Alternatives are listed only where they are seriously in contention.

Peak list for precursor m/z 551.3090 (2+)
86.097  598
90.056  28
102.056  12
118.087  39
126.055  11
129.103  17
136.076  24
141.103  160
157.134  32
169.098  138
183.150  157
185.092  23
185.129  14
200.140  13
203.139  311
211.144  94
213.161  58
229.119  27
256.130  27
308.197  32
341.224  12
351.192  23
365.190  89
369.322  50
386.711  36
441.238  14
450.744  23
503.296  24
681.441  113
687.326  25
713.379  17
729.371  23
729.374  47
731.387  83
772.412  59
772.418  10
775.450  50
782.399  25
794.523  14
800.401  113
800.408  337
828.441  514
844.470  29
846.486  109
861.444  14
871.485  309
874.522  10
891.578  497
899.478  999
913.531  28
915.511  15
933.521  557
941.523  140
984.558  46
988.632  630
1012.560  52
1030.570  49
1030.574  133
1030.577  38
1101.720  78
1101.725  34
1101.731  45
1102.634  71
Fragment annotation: y1 +A (90.06) | y2 +L (203.14) | y7 (775.45) | y8 +A (846.49) | y9 +S (933.52) | y10 +P (1030.57) | b2 +AP (169.10) | b3 +S (256.13) | b7 (687.33) | b8 +L (800.41) | b9 +V (899.48) | b10 +L (1012.56) | y2-18 (185.13) | y9-18 (915.51) | b8-18 (782.40) | b9-18^2 (441.24) | a2 (141.10) | a8 (772.41) | a9 (871.49) | internal PS (185.09) | internal LV (213.16) | L/I immonium (86.10)
Suggested sequence: APSACRTLVLA 99%
Modifications: none
Chemical formula: C47H84N14O14S
Calculated mass: 1100.6012 Da
Precursor error: +2.0 ppm
Bond coverage: 8 of 10
Source protein: Mucin-5B (MUC5B, Q9HC84)
Location: 3-13
Protein's organism: Homo sapiens
Observed mass: 1100.603 Da

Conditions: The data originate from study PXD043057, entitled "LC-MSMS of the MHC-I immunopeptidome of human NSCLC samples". In terms of species, the sample is from Homo sapiens. Recorded for this sample: material: lung tumor tissue; clinical group: non-small cell lung carcinoma; extract: MHC class I immunoprecipitation (W6/32), eluted peptides. These are peptides measured without any protease digest. Instrument = orbitrap.